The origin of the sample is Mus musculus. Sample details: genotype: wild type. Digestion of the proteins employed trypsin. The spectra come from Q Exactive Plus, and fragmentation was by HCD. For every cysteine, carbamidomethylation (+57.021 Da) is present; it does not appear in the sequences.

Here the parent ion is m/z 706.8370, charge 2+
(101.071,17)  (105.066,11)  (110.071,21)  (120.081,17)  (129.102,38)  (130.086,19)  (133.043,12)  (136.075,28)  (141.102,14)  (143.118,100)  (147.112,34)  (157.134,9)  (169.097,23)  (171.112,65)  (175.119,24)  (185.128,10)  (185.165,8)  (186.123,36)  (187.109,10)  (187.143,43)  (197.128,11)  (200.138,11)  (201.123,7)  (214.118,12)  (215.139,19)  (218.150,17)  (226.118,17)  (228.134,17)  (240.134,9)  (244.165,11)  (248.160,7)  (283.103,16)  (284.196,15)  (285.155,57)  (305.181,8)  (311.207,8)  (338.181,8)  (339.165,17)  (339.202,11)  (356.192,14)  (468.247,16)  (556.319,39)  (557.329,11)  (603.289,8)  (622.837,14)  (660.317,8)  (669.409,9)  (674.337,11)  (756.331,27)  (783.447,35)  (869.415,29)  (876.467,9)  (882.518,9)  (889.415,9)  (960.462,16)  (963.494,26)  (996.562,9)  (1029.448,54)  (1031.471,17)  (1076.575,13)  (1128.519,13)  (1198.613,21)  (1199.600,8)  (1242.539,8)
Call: GINVCLCQSYAK (99%)
PTMs: only the fixed ones
Molecular formula: C59H97N17O19S2
Calculated monoisotopic mass: 1411.6588 Da
Mass error: +0.5 ppm
Intensity explained: 44%
Precursor neutral mass: 1411.659 Da
Stretches of unproven order: G1-I2, C7-Q8, S9-Y10
Peak assignments: 143.118 (a2), 171.112 (b2), 285.155 (b3), 1029.448 (y8), 129.102 (y1-H2O), 147.112 (y1), 869.415 (y7), 136.075 (immonium Y), 756.331 (y6), 130.086 (y1-NH3), 218.150 (y2), 101.071 (immonium Q), 468.247 (y4), 1128.519 (y9), 133.043 (immonium C(cam)), 200.138 (y2-H2O), 201.123 (y2-NH3)